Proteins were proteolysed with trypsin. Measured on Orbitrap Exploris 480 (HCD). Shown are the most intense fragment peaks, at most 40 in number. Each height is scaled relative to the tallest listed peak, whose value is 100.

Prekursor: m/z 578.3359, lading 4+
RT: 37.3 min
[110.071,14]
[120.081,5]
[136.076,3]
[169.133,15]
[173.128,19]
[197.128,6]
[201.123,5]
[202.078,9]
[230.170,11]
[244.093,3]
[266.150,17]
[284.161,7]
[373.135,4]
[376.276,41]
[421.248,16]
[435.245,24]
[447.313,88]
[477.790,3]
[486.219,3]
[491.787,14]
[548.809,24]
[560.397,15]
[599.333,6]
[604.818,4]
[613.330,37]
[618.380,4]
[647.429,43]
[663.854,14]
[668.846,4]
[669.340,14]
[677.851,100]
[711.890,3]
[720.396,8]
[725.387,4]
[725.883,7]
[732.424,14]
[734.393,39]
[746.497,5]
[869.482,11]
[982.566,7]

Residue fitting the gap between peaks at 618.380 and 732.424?
The gap equals 114.044 and corresponds to asparagine (N), which has a residue mass of 114.043.

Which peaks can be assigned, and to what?
376.276,y1
447.313,y2
560.397,y3
647.429,y4
746.497,y5
618.380,b3
732.424,b4
869.482,b5
435.245,b5^2+
982.566,b6
491.787,b6^2+
548.809,b7^2+
613.330,b8^2+
677.851,b9^2+
734.393,b10^2+
604.818,b8-NH3^2+
668.846,b9-H2O^2+
669.340,b9-NH3^2+
725.387,b10-H2O^2+
725.883,b10-NH3^2+
169.133,PV-CO internal
173.128,SL-CO internal
197.128,PV internal
201.123,SL internal
244.093,NE internal
266.150,PVS-H2O internal
284.161,PVS internal
373.135,NEE internal
486.219,LNEE internal
110.071,imm H
120.081,imm F
230.170,cleaved tag

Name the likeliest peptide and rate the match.
#1 (tmt)-FLQNHLNEELPVSLAK(tmt), secure, 99%

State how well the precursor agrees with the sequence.
From the calculated m/z, 578.3360, an error of -0.2 ppm follows.

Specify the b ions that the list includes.
b3, b4, b5, b6, b7, b8, b9 and b10.

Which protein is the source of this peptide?
DNA mismatch repair protein MutS (mutS, A0AAD0YXR7, Chryseobacterium indologenes), residues 401 to 416.

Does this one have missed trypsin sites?
No missed sites.